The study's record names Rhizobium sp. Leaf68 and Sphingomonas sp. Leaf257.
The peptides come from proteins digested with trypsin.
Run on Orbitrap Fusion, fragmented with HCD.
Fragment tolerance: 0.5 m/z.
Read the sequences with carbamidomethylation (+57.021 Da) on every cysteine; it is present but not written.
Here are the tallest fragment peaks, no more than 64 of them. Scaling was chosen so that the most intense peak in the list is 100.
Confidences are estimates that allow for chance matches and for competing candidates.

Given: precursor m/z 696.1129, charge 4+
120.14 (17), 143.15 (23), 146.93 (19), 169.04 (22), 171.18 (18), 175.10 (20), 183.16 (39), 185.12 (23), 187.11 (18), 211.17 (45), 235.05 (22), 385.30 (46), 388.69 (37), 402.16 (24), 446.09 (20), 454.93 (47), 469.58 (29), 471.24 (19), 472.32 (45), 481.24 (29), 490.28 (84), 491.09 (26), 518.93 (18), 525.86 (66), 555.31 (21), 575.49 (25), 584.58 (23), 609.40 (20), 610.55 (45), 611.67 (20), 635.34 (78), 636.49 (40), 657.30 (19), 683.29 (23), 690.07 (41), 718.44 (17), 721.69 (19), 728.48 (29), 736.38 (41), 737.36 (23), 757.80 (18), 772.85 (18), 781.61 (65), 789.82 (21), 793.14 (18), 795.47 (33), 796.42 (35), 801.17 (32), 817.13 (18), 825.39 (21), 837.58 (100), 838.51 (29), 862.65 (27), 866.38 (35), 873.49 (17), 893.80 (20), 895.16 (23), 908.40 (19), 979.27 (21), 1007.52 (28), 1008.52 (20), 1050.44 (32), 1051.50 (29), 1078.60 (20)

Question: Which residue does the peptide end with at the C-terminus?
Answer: Arginine, i.e. R.

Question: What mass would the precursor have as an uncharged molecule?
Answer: That works out to 2780.422 Da: (m/z − 1.00728) × 4.

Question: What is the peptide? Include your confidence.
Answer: INHDEADLAAVAPLLCAGITTYSPLR, probability 99%

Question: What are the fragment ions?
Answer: 175.10 = y(1), 183.16 = b(3)^2, 211.17 = b(2)-NH3, 385.30 = y(3), 454.93 = b(8)^2, 472.32 = y(4), 490.28 = b(9)^2, 525.86 = b(10)^2, 575.49 = b(11)^2, 609.40 = b(5), 635.34 = y(5), 636.49 = y(5) M+1, 718.44 = y(6)-H2O, 736.38 = y(6), 737.36 = y(6) M+1, 781.61 = y(14)^2, 795.47 = b(7), 817.13 = y(15)^2, 837.58 = y(7), 838.51 = y(7) M+1, 866.38 = y(16)^2, 908.40 = b(8), 1007.52 = y(9), 1008.52 = y(9) M+1, 1050.44 = b(10), 1078.60 = y(10)

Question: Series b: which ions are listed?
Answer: b3, b5, b7, b8, b9, b10 and b11.

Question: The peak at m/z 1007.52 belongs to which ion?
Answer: That peak, m/z 1007.52, is y(9): the last 9 residues (GITTYSPLR), charge 1+.